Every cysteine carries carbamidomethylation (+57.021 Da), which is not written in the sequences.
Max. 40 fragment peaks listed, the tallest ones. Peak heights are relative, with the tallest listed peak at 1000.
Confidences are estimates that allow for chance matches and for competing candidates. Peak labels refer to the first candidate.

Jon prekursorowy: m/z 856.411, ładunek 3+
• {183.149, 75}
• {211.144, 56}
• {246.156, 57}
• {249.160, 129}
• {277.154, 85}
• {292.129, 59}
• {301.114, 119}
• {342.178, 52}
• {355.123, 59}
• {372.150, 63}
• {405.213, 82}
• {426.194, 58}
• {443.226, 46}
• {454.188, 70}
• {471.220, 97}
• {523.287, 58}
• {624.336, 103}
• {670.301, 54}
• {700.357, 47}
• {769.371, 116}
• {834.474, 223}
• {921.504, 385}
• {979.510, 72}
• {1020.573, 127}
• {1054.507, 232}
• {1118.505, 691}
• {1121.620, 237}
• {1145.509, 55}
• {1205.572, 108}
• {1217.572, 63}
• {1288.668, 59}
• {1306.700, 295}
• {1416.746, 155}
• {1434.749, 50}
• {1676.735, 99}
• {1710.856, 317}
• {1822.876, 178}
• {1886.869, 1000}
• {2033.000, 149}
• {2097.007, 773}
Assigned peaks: y17 at 1886.87, y19 at 2097.01, y10 at 1118.51, y10-CH4SO at 1054.51, y17-CH4SO at 1822.88, y19-CH4SO at 2033.00, internal-NGE at 301.11, y7-H2O at 769.37, y15 at 1676.74, b5 at 471.22, internal-PL-CO at 183.15, b5-NH3 at 454.19, y11 at 1217.57, internal-ANGE at 372.15, y2 at 246.16, internal-PL at 211.14, internal-PLS[Formyl]QSE at 670.30, b4 at 342.18, a5 at 443.23
Candidate peptides:
* VANGEPLPLS[Formyl]QSEVPM[Oxidation]SGHAFEAR 0.20
* VANGEPLPLSQS[Formyl]EVPM[Oxidation]SGHAFEAR 0.20
Measured neutral mass: 2566.211 Da

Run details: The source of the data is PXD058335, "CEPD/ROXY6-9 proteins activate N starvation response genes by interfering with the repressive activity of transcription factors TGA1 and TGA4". Material from Arabidopsis thaliana was analysed. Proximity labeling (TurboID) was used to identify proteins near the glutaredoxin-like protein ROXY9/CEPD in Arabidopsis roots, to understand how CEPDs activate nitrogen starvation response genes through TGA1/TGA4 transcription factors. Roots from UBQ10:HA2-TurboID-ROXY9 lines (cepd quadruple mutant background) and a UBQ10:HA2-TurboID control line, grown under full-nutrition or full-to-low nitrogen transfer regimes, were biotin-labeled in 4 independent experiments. Sample conditions: strain: Col-0; material: root; treatment: biotin 150 µM, 1 h; extract: streptavidin pull-down of biotinylated proteins. The digest was prepared with trypsin. The peptides were measured on Q Exactive HF. The peak lists were processed by MaxQuant, which moves fragments of known charge to their 1+ m/z.